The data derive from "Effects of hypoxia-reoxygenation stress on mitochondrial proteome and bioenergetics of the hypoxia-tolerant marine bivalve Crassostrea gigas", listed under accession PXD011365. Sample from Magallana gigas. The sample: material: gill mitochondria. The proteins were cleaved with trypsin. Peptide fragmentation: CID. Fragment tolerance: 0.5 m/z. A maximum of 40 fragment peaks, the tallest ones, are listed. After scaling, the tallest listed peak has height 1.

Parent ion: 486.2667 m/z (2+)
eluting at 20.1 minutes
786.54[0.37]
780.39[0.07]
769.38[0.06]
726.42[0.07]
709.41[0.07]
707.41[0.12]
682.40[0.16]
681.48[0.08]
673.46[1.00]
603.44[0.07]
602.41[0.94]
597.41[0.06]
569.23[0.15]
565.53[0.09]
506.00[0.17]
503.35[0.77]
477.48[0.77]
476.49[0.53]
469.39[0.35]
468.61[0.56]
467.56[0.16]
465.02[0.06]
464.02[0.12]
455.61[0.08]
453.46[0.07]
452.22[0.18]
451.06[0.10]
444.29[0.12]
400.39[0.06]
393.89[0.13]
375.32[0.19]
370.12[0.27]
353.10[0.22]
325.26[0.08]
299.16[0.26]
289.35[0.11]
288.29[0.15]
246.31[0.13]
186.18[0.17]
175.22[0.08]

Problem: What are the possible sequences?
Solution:
1. ANLAVQEAR (almost certain)

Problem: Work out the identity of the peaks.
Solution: 175.22 y1, 186.18 b2, 246.31 y2, 299.16 b3, 375.32 y3, 393.89 y7++, 451.06 y8++, 477.48 precursor-H2O++, 503.35 y4, 597.41 b6, 602.41 y5, 603.44 y5 isotope, 673.46 y6, 709.41 b7-NH3, 726.42 b7, 780.39 b8-NH3, 786.54 y7

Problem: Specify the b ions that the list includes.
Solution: b2, b3, b6 and b7.